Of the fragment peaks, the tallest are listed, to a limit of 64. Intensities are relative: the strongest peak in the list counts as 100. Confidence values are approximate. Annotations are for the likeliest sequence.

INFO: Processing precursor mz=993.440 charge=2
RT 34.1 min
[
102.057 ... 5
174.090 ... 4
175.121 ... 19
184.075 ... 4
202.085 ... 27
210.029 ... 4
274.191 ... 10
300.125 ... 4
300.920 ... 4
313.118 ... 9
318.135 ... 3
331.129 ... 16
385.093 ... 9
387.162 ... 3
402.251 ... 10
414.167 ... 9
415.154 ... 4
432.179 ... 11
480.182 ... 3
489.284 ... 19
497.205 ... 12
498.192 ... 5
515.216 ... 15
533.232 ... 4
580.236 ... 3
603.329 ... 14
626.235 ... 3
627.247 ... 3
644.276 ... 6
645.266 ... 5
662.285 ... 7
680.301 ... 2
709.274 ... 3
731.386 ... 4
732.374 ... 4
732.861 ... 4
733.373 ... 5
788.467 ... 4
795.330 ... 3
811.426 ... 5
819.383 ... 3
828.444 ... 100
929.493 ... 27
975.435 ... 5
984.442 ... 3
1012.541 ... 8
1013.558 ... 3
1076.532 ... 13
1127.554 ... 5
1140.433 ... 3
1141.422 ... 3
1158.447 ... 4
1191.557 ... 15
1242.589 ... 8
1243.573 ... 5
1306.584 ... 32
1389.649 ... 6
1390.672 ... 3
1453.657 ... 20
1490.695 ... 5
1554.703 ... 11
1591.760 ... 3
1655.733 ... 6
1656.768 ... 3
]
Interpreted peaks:
175.121  y1 +R
274.191  y2 +V
402.251  y3 +Q
489.284  y4 +S
603.329  y5 +N
731.386  y6 +Q
828.444  y7 +P
929.493  y8 +T
1076.532  y9 +M(ox)
1191.557  y10 +D
1306.584  y11 +D
1453.657  y12 +F
1554.703  y13 +T
202.085  b2 +NS
331.129  b3 +E
432.179  b4 +T
533.232  b5 +T
680.301  b6 +F
795.330  b7 +D
1158.447  b10 +DM(ox)T
1127.554  y10-CH4SO
1242.589  y11-CH4SO
1389.649  y12-CH4SO
1591.760  y14-CH4SO
819.383  y14-H2O++
184.075  b2-H2O
313.118  b3-H2O
414.167  b4-H2O
415.154  b4-NH3
515.216  b5-H2O
662.285  b6-H2O
1140.433  b10-H2O
1141.422  b10-NH3
174.090  a2
984.442  precursor-H2O++
300.125  int(SET-H2O)
318.135  int(SET)
102.057  E immonium
Top candidate: NSETTFDDM(ox)TPQNSQVR - 0.99
Formula: C79H124N24O34S
Calculated monoisotopic mass: 1984.8432 Da
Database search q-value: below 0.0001
Protein's organism: Leuconostoc gelidum
Precursor neutral mass: 1984.865 Da
Order not shown by the fragments: N1-S2

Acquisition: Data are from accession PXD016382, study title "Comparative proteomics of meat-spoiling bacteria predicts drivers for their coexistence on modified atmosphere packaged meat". Conditions of this sample: material: bacterial cells; medium: meat simulation medium; time: exponential growth phase. The enzyme used for digestion was trypsin. The fragmentation method was HCD, and the measurements were made on Q Exactive HF-X.